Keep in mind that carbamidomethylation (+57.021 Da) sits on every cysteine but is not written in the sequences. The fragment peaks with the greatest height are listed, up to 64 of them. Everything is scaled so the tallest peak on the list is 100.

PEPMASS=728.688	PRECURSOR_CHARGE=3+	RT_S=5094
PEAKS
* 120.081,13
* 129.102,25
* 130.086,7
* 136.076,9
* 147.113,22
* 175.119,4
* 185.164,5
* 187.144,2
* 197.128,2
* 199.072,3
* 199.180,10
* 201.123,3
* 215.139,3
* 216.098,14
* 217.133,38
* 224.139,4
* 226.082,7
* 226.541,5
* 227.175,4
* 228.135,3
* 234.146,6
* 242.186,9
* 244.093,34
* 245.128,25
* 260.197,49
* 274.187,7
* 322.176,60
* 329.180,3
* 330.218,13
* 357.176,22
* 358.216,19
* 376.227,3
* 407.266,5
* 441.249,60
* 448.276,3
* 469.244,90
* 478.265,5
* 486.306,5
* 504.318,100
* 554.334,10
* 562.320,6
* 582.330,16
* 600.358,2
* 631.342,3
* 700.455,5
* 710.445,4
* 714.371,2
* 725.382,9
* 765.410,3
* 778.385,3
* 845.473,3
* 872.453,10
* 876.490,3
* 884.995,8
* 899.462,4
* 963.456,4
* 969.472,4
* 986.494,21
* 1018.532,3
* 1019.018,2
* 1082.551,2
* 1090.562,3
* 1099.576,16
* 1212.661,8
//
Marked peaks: 175.119 (y1), 274.187 (y2), 631.342 (y5), 963.456 (y8), 242.186 (b2), 845.473 (b7), 1090.562 (b9), 899.462 (y8-CH4SO), 120.081 (imm F)
Peptide call: KLIFDVEMNMGQM[Oxidation]LEDVR
Estimated probability: 90%
Other possibilities: n/a
Modified residues: oxidation on M13
Formula: C93H154N24O30S3
Calculated mass: 2183.0425 Da
Intensity explained: 6%
Backbone bonds with an ion: 7 of 17
Source protein: 2-oxoacid:ferredoxin oxidoreductase, alpha subunit (Ferpe_0349, H9UAE7)
Protein positions: 301-318
Protein's organism: Fervidobacterium pennivorans
Stretches of unproven order: K1-L2, I3-E7, M8-N9, G11-M13, L14-D16
Likely co-fragmented peptide: NELLNFYNTLSK (2+, m/z 728.38): 147.113 (y1), 234.146 (y2), 244.093 (b2), 357.176 (b3), 448.276 (y4), 562.320 (y5), 725.382 (y6), 872.453 (y7), 986.494 (y8), 1099.576 (y9), 1212.661 (y10)

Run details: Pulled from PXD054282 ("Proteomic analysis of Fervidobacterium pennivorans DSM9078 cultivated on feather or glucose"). Organism: Fervidobacterium pennivorans DSM 9078. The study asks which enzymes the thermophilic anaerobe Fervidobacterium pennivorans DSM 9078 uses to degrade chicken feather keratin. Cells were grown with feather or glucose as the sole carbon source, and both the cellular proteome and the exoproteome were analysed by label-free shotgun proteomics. Recorded for this sample: strain: DSM 9078; genome: CP003260. Enzyme: trypsin. Note that the instrument was Orbitrap Exploris 480.